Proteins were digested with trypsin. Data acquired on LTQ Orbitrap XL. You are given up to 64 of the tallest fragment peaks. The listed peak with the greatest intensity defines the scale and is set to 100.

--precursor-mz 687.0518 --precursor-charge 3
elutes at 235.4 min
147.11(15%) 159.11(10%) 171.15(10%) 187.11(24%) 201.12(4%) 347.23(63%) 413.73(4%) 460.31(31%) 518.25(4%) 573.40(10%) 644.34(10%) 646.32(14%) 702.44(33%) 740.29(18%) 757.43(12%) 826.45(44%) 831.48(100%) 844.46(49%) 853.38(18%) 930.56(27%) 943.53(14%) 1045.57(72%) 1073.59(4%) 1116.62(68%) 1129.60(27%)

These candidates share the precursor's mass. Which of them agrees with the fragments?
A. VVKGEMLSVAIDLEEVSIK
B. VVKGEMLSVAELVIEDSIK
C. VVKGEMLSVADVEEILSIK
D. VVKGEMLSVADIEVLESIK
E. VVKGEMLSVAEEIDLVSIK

C, namely VVKGEMLSVADVEEILSIK.

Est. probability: 0.99
Labelled peaks:
- 147.11: y1
- 159.11: internal SV-CO
- 171.15: a2
- 187.11: internal SV
- 201.12: internal LS
- 347.23: y3
- 413.73: b8-H2O(2+)
- 460.31: y4
- 573.40: y5
- 644.34: b6
- 702.44: y6
- 757.43: b7
- 826.45: b8-H2O
- 831.48: y7
- 844.46: b8
- 930.56: y8
- 943.53: b9
- 1045.57: y9
- 1116.62: y10
- 1129.60: b11